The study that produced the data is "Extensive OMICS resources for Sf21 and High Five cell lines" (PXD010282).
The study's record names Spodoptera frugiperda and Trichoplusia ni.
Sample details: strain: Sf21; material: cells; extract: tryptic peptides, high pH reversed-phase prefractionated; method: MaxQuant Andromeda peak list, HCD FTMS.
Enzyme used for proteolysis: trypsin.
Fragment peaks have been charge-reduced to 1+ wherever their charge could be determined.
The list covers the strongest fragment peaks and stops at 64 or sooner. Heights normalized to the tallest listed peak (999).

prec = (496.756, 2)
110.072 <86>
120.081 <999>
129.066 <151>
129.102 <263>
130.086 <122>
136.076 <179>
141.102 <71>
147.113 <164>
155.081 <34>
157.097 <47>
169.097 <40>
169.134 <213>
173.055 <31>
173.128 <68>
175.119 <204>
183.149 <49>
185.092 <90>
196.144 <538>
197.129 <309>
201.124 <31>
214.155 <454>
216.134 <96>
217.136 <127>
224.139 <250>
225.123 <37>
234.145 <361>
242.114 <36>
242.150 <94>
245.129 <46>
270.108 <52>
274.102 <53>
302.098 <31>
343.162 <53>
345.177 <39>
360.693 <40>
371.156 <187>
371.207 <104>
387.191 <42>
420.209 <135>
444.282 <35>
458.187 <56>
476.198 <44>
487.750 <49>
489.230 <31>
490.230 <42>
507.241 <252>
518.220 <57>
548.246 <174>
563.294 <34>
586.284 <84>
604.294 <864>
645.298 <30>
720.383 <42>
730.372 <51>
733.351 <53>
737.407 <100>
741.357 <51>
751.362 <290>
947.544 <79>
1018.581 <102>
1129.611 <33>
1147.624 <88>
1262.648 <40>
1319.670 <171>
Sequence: QIFPSGESK
Estimated probability: 99%
Modified residues: none
Monoisotopic mass: 991.4975 Da
Explained intensity: 62%
Backbone bonds with an ion: 6 of 8
Interpreted peaks: 147.11 -> y1; 234.15 -> y2; 420.21 -> y4; 507.24 -> y5; 604.29 -> y6; 751.36 -> y7; 242.15 -> b2; 129.10 -> y1-H2O; 130.09 -> y1-NH3; 216.13 -> y2-H2O; 345.18 -> y3-H2O; 489.23 -> y5-H2O; 586.28 -> y6-H2O; 733.35 -> y7-H2O; 224.14 -> b2-H2O; 225.12 -> b2-NH3; 371.21 -> b3-H2O; 741.36 -> b7-H2O; 214.16 -> a2; 487.75 -> prec-H2O²⁺; 157.10 -> int PS-CO; 185.09 -> int PS; 217.14 -> int FP-CO; 242.11 -> int PSG; 245.13 -> int FP; 274.10 -> int SGE; 371.16 -> int PSGE; 458.19 -> int PSGES; 120.08 -> imm(F)